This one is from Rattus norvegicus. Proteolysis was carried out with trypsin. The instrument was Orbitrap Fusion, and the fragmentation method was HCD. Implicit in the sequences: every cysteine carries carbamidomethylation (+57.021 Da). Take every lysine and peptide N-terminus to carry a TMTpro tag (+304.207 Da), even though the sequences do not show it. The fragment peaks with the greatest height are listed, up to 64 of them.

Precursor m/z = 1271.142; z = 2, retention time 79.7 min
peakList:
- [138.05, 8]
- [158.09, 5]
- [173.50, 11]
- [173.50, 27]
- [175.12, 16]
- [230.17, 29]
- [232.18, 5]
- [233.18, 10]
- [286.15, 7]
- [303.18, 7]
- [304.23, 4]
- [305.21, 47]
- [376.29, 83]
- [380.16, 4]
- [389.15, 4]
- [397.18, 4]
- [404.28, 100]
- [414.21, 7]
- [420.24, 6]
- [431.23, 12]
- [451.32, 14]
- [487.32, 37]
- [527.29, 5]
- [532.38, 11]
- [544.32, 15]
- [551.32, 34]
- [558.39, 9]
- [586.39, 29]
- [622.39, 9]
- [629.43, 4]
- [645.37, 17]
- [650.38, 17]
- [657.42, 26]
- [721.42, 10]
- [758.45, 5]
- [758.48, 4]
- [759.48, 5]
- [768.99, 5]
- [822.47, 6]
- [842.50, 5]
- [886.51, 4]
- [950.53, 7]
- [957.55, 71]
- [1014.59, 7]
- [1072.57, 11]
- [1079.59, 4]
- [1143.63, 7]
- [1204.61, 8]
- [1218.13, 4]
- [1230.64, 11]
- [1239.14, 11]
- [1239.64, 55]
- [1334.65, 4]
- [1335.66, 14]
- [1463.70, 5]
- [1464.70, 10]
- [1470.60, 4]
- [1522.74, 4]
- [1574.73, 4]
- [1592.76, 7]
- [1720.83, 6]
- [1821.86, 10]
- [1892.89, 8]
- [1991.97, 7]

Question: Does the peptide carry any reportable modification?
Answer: Yes, the following: oxidation on M2.

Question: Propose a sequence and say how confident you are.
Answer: {"VM[Oxidation]VATQQEMMDAQLTLQQR": 0.99}

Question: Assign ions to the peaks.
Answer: 158.09 is y1-NH3 | 175.12 is y1 | 286.15 is y2-NH3 | 303.18 is y2 | 305.21 is whole tag | 376.29 is a1 | 389.15 is int QEM | 404.28 is b1 | 414.21 is y3-NH3 | 431.23 is y3 | 487.32 is b2-CH4SO | 527.29 is y4-NH3 | 544.32 is y4 | 551.32 is b2 | 586.39 is b3-CH4SO | 622.39 is a3 | 645.37 is y5 | 650.38 is b3 | 657.42 is b4-CH4SO | 721.42 is b4 | 758.45 is y6 | 758.48 is b5-CH4SO | 822.47 is b5 | 886.51 is y7 | 950.53 is b6 | 957.55 is y8 | 1014.59 is b7-CH4SO | 1072.57 is y9 | 1143.63 is b8-CH4SO | 1239.14 is parent-CH4SO²⁺ | 1334.65 is y11 | 1463.70 is y12 | 1574.73 is y13-NH3